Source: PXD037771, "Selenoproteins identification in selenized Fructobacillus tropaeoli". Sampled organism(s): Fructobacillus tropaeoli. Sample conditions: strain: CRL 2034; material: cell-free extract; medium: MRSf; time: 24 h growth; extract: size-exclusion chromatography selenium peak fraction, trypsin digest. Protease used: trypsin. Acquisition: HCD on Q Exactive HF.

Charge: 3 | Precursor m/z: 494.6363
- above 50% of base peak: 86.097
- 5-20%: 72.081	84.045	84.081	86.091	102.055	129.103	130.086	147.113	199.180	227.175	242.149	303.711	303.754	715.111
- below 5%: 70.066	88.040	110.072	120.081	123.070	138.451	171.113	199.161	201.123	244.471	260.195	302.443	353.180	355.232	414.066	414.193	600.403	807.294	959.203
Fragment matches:
y1	147.113
y2	260.195
y5	600.403
b2	227.175
b4	355.232
y1-H2O	129.103
y1-NH3	130.086
a2	199.180
int GL	171.113
int QI	242.149
V immonium	72.081
E-H2O immonium	84.045
K-NH3 immonium	84.081
L/I immonium	86.097
D immonium	88.040
E immonium	102.055
Best hit: LIAGLGDIEQIVIK
Reliability: very likely, 90%
Theoretical neutral mass: 1480.8865 Da; Mass error: +0.4 ppm; Bond coverage: 5 of 13; From protein: Glycine--tRNA ligase beta subunit (glyS, A0ABM9MSU6); Species: Fructobacillus tropaeoli; Observed mass: 1480.887 Da